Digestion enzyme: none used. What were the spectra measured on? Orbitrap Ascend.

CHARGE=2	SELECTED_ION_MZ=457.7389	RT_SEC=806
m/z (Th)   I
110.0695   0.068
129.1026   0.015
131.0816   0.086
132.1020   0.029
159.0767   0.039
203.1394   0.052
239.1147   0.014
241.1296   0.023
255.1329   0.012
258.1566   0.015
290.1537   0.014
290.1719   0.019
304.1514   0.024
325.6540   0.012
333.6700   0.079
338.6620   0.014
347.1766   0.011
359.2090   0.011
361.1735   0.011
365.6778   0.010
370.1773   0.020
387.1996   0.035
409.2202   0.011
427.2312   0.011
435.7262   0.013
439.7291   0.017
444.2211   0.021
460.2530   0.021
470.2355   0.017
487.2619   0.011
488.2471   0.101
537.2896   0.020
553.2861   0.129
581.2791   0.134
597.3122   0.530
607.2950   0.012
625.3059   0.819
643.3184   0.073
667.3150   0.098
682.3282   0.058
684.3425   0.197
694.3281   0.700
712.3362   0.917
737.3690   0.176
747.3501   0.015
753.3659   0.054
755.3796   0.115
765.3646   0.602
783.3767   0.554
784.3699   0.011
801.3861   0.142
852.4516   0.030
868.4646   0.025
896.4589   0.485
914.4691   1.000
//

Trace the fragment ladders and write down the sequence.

At charge 2+, a precursor m/z of 457.7389 gives a neutral mass of 913.463 Da.

y series, read from the C-terminus, beginning at water plus a proton (19.018):
y1 132.1020: +113.0842 = L/I
y2 203.1394: +71.0374 = A
y3 290.1719: +87.0325 = S
y4 427.2312: +137.0593 = H
From the last y ion to the whole peptide (MH+): 487.24 = an unresolved gap

From the N-terminus, the b series, with one proton (1.007) as its origin:
b2 258.1566: +257.1493 = a gap, perhaps E + K, or R + T
b3 387.1996: +129.0430 = E
b4 488.2471: +101.0475 = T
b5 625.3059: +137.0588 = H
b6 712.3362: +87.0303 = S
b7 783.3767: +71.0405 = A
Taking water and the last b ion from MH+ leaves 113.08 = L/I

These steps get as far as [257.1493 Da]ETHSAL, leaving the gaps open. L stands for leucine or isoleucine, which have the same mass.

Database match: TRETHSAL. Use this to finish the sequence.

- TR: calculated 257.149, observed 257.1493
Calculated mass 913.462 Da; observed 913.463 Da.

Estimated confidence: 0.99
Peaks accounted for:
- immonium H, 110.0695
- int SA-CO, 131.0816
- y1, 132.1020
- int SA, 159.0767
- y2, 203.1394
- int TH, 239.1147
- b2-NH3, 241.1296
- b2, 258.1566
- y3, 290.1719
- b5-H2O²⁺, 304.1514
- b3, 387.1996
- y4-H2O, 409.2202
- y4, 427.2312
- a4, 460.2530
- b4-H2O, 470.2355
- b4, 488.2471
- a5, 597.3122
- b5-H2O, 607.2950
- b5, 625.3059
- a6, 684.3425
- b6-H2O, 694.3281
- b6, 712.3362
- a7, 755.3796
- b7-H2O, 765.3646
- b7, 783.3767
- precursor, 914.4691